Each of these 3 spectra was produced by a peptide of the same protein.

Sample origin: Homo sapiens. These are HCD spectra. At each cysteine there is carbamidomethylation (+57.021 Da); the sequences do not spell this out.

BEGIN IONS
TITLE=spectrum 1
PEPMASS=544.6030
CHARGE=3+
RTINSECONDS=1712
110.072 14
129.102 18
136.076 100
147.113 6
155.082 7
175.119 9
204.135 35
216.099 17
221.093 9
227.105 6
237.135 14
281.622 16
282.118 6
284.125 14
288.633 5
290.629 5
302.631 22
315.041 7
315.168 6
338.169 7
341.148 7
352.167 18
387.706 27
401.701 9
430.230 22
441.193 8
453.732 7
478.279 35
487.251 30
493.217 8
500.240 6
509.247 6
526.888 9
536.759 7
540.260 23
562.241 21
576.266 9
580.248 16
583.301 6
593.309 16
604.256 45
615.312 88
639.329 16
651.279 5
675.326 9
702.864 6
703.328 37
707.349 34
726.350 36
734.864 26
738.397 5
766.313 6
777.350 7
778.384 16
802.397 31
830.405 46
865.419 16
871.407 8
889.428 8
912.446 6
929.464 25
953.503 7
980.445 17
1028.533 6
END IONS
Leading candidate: YGM(+15.99)VHVVSQAGGPEGK, probability 99%
Peak annotations:
mz,ion
110.072,Imm-H
129.102,y_1-H2O
136.076,Imm-Y
147.113,y_1
155.082,internal GP
204.135,y_2
216.099,internal SQ
221.093,b_2
227.105,internal PE
237.135,internal VH
284.125,internal GPE
302.631,b_5^2
315.168,y_3-H2O
341.148,internal GGPE
352.167,b_6^2
401.701,b_7^2
430.230,y_4
441.193,internal GM(+15.99)VH
487.251,y_5
500.240,b_9-H2O^2
509.247,b_9^2
540.260,b_5-CH4SO
576.266,a_5
583.301,y_12^2
604.256,b_5
615.312,y_7
639.329,b_6-CH4SO
675.326,a_6
702.864,y_15-CH4SO^2
703.328,b_6
726.350,y_8-NH3
734.864,y_15^2
738.397,b_7-CH4SO
802.397,b_7
830.405,y_9
871.407,b_8-H2O
889.428,b_8
912.446,y_10-NH3
929.464,y_10
1028.533,y_11

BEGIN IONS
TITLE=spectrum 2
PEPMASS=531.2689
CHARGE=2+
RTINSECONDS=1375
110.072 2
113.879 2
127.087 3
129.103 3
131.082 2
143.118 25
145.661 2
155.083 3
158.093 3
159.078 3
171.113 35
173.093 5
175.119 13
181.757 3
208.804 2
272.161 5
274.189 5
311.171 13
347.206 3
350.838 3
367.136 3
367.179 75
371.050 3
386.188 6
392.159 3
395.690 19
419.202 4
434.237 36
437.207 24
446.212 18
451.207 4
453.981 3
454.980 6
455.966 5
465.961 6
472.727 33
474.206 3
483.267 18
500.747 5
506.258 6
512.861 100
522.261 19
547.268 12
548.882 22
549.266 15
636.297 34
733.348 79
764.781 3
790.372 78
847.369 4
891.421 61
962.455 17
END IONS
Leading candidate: VATGPSDSATR, probability 99%
Peak annotations:
mz,ion
127.087,internal GP-CO
131.082,internal TG-CO
143.118,a_2
155.083,internal GP
158.093,y_1-NH3
159.078,internal TG
171.113,b_2
173.093,internal AT
175.119,y_1
272.161,b_3
311.171,b_4-H2O
347.206,y_3
367.179,y_7^2
395.690,y_8^2
434.237,y_4
437.207,y_9-H2O^2
446.212,y_9^2
472.727,y_10-H2O^2
522.261,prec-H2O^2
549.266,y_5
636.297,y_6
733.348,y_7
790.372,y_8
891.421,y_9
962.455,y_10

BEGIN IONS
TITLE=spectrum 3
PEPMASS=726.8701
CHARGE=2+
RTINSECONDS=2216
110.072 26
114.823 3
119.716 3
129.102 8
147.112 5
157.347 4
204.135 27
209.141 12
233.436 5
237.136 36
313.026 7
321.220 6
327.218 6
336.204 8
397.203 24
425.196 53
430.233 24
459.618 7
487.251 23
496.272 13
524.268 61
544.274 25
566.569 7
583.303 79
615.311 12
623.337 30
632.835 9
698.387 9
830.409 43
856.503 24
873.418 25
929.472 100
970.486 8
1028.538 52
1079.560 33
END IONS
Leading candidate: GMVHVVSQAGGPEGK, probability 99%
Peak annotations:
mz,ion
110.072,Imm-H
129.102,y_1-H2O
147.112,y_1
204.135,y_2
209.141,internal VH-CO
237.136,internal VH
336.204,internal VHV
397.203,a_4
425.196,b_4
430.233,y_4
487.251,y_5
496.272,a_5
524.268,b_5
544.274,y_6
583.303,y_12^2
615.311,y_7
623.337,b_6
632.835,y_13^2
830.409,y_9
929.472,y_10
1028.538,y_11

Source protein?
Signal peptide peptidase-like 2B (SPPL2B, Q8TCT7).

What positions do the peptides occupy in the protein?
YGMVHVVSQAGGPEGK (27-42), GMVHVVSQAGGPEGK (28-42), VATGPSDSATR (380-390).

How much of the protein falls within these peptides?
A total of 27 of 592 residues (5%).